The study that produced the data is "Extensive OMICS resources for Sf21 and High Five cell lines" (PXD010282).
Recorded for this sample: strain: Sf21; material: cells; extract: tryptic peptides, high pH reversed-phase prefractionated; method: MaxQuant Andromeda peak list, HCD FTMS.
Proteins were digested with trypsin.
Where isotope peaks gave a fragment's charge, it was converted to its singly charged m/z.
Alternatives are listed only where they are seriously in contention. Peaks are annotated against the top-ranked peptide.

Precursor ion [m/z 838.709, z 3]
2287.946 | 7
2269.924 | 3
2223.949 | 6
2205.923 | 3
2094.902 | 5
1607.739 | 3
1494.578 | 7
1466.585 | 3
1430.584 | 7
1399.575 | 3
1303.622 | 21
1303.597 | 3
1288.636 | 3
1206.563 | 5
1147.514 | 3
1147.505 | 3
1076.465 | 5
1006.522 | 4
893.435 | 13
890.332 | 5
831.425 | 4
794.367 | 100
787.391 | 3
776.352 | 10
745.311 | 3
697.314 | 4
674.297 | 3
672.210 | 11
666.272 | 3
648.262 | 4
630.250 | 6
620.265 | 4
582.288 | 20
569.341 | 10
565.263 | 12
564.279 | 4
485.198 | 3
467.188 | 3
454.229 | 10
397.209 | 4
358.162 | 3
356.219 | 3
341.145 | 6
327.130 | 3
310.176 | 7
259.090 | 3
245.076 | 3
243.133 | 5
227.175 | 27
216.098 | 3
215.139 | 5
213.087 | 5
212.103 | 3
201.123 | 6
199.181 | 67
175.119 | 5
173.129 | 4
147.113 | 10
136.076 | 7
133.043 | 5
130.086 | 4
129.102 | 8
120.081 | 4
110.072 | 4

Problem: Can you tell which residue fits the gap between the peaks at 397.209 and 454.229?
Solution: The observed gap, 57.020, agrees with the residue mass of glycine (G), 57.021.

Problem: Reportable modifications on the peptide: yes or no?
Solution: Yes (oxidation on M10 and carbamidomethylation on C12).

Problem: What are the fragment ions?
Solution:
129.10 y_1-H2O
130.09 y_1-NH3
133.04 imm C(cam)
136.08 imm Y
147.11 y_1
199.18 a_2
213.09 int. PD
215.14 int. LE-CO
227.18 b_2
243.13 int. LE
245.08 int. ED
310.18 y_2
341.15 int. PDQ
356.22 b_3
358.16 int. LED
397.21 y_3
454.23 y_4
485.20 int. PDQGS
564.28 y_5-H2O
565.26 y_5-NH3
582.29 y_5
648.26 int. PDQGSY
666.27 b_11-NH3²⁺
697.31 y_6
776.35 y_7-H2O
794.37 y_7
893.44 y_8
1006.52 y_9
1607.74 y_14-CH4SO
2094.90 y_18-CH4SO
2223.95 y_19-CH4SO
2269.92 y_19-H2O
2287.95 y_19

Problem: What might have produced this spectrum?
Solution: LLEDEQDRDM[Oxidation]SC[Carbamidomethyl]LVPDQGSYK
Confidence: 0.99

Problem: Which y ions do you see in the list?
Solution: y1, y2, y3, y4, y5, y6, y7, y8, y9 and y19.

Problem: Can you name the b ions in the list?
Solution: b2 and b3.

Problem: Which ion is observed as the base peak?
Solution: The peak at m/z 794.367 is assigned to y_7, which represents the last 7 residues (PDQGSYK), charge 1+.